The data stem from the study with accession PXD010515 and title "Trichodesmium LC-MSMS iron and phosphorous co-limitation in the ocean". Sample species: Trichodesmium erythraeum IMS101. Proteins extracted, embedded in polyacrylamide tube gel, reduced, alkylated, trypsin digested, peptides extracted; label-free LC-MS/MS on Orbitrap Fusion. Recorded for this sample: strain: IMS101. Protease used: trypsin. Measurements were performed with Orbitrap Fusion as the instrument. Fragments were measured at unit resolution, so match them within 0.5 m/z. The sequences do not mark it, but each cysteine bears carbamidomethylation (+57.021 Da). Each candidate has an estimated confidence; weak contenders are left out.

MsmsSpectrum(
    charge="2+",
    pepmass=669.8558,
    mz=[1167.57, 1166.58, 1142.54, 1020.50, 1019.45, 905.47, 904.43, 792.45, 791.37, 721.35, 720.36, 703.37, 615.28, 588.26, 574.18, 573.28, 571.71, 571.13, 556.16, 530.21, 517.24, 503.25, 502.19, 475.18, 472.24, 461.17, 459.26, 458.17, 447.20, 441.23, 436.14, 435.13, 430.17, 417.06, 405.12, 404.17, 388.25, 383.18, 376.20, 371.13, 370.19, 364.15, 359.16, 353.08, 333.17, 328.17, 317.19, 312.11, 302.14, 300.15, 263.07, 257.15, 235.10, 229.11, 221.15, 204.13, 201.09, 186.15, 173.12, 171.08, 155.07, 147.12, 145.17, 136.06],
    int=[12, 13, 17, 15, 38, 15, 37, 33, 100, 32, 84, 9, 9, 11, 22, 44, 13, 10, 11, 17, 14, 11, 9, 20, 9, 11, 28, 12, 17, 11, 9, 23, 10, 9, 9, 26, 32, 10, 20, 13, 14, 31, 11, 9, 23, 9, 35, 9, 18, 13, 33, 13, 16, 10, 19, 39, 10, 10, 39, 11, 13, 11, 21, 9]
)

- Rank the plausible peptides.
  ATFDLAFNAALGK
Reliability: 99%

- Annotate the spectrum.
  y1	147.12
b2-H2O	155.07
b2	173.12
y2	204.13
y3-NH3	300.15
b3-H2O	302.14
y3	317.19
y4-H2O	370.19
y4	388.25
b4-H2O	417.06
b4	435.13
b4 isotope	436.14
y5-H2O	441.23
y5	459.26
b5-H2O	530.21
y6	573.28
y6 isotope	574.18
y7-NH3	703.37
y7	720.36
y7 isotope	721.35
y8	791.37
y8 isotope	792.45
y9	904.43
y9 isotope	905.47
y10	1019.45
y10 isotope	1020.50
y11	1166.58
y11 isotope	1167.57

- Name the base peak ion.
  At m/z 791.37 the ion is y8, which denotes the last 8 residues (AFNAALGK), charge 1+.

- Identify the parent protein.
  D-galactose/methyl-galactoside binding periplasmic protein MglB (Tery_0801, Q117V6), residues 294 to 306.

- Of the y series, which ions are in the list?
  y1, y2, y3, y4, y5, y6, y7, y8, y9, y10 and y11.

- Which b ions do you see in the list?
  b2 and b4.